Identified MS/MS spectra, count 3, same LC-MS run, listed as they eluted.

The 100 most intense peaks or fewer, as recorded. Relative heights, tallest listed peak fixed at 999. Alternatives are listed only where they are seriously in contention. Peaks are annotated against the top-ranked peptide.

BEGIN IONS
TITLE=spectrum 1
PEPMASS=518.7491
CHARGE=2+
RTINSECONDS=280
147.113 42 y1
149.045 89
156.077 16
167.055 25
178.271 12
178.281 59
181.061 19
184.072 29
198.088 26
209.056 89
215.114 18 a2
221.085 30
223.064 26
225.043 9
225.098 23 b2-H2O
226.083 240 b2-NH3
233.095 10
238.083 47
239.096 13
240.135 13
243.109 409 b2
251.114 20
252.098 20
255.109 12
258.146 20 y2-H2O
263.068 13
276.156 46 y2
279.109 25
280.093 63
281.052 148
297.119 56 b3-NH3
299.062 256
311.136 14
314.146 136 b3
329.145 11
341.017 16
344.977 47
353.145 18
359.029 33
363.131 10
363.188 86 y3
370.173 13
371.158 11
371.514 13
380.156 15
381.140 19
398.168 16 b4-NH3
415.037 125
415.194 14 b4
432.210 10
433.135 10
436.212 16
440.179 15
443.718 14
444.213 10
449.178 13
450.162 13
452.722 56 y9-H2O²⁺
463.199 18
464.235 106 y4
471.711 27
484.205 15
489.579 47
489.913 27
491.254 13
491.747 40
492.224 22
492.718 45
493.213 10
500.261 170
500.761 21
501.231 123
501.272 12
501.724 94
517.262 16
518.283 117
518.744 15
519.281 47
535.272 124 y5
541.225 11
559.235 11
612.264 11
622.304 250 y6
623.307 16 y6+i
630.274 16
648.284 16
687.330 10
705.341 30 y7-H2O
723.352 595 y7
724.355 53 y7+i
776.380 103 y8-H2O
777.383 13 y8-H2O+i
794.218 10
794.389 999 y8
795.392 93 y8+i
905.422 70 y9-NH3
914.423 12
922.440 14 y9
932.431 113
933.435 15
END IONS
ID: NQATSATSEK
Reliability: 0.99
Elemental formula: C40H69N13O19
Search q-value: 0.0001
Organism: Homo sapiens

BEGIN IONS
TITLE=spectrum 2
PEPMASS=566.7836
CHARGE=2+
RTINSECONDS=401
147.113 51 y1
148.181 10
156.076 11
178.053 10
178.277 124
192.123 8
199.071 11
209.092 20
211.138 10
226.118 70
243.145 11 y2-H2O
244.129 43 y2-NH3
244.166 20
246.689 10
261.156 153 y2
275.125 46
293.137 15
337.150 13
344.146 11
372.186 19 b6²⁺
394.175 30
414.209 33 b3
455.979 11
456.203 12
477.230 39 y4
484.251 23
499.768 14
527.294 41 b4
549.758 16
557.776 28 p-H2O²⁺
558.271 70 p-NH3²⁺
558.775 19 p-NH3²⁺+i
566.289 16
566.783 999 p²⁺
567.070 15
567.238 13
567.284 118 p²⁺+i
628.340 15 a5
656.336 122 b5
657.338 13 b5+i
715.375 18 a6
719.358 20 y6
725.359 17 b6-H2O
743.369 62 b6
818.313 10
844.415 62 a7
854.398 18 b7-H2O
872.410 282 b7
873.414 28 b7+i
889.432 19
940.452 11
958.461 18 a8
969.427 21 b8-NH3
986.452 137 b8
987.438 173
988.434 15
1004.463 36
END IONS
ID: RQELESENK
Reliability: 0.99
Elemental formula: C45H77N15O19
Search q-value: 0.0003

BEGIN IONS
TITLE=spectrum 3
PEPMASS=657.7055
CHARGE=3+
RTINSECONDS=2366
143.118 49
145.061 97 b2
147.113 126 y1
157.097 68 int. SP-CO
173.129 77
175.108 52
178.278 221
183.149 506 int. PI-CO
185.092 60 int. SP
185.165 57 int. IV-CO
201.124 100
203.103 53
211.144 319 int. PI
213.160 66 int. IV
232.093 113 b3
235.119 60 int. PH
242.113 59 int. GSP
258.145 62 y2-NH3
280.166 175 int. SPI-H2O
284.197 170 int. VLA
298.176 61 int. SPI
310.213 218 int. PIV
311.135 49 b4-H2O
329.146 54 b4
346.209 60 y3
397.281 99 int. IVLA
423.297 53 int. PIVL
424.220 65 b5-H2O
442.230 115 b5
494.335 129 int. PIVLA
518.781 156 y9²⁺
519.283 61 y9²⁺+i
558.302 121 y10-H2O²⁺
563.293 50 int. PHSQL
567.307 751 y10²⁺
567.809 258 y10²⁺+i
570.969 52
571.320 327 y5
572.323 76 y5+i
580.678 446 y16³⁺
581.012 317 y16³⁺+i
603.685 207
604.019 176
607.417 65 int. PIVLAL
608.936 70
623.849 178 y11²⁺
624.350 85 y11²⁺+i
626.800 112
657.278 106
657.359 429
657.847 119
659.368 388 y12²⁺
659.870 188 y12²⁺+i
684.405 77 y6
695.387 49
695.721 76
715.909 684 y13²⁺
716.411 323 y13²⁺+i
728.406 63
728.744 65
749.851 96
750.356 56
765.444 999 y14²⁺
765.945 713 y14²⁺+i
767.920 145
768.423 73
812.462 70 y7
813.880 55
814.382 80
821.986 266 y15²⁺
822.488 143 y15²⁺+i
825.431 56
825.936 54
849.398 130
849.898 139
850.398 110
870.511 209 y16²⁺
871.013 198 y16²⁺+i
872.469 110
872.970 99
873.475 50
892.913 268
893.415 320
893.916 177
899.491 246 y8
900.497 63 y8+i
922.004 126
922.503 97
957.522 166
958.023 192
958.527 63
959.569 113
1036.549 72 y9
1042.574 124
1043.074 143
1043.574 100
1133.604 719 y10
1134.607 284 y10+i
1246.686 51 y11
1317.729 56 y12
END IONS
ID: SGSPIVLALPHSQLPQAQK
Reliability: 0.99
Elemental formula: C88H147N25O26
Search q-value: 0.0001

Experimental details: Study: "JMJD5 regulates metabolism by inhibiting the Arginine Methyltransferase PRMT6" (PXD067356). The study's record names Homo sapiens and Mus musculus. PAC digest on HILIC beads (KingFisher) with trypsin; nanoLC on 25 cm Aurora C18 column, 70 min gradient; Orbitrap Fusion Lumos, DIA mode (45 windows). The sample: genotype: JMJD5 wild type. The proteins were cleaved with trypsin. Mass spectrometer Orbitrap Fusion Lumos, fragmentation HCD.